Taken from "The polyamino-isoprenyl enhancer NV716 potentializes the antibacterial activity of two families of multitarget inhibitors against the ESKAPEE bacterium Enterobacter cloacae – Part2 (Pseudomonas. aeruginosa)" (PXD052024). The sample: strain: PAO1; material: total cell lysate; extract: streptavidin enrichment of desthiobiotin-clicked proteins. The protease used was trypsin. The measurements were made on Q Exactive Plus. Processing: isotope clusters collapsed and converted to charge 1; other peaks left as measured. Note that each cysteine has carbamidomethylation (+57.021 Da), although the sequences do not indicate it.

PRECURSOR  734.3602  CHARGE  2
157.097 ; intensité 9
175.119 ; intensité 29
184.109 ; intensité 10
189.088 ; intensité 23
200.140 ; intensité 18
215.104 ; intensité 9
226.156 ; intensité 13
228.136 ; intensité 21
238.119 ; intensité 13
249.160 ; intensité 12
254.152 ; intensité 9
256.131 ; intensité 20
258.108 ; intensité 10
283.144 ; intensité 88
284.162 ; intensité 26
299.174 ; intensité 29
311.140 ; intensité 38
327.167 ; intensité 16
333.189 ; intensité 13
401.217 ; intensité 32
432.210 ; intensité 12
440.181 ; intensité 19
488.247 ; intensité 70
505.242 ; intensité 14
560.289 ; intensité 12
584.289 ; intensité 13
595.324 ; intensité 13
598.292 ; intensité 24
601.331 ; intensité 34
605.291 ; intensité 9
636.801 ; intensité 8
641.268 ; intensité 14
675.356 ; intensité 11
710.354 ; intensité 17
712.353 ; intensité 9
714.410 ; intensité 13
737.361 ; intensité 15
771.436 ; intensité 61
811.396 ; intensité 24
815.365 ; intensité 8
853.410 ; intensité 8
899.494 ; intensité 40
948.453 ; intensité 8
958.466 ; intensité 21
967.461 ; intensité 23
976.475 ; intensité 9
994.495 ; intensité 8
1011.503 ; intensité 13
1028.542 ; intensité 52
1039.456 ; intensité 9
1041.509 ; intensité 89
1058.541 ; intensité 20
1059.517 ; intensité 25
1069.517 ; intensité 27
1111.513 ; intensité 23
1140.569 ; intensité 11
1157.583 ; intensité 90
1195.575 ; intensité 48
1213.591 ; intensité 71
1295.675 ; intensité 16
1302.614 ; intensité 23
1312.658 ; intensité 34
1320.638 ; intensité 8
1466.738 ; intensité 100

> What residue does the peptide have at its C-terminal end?
The residue is arginine (R).

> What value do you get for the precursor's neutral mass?
1466.706 Da, calculated as (m/z − 1.00728) × 2.

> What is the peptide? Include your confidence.
1. FYEEQGLLSPER: 99%

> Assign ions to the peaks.
175.119 = y1, 401.217 = y3, 488.247 = y4, 601.331 = y5, 714.410 = y6, 771.436 = y7, 899.494 = y8, 1028.542 = y9, 1157.583 = y10, 1320.638 = y11, 311.140 = b2, 440.181 = b3, 1011.503 = y9-NH3, 283.144 = a2, 299.174 = int. QGL

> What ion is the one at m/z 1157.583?
You are looking at y10 at m/z 1157.583, which corresponds to the last 10 residues (EEQGLLSPER), charge 1+.

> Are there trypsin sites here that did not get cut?
Missed sites: 0.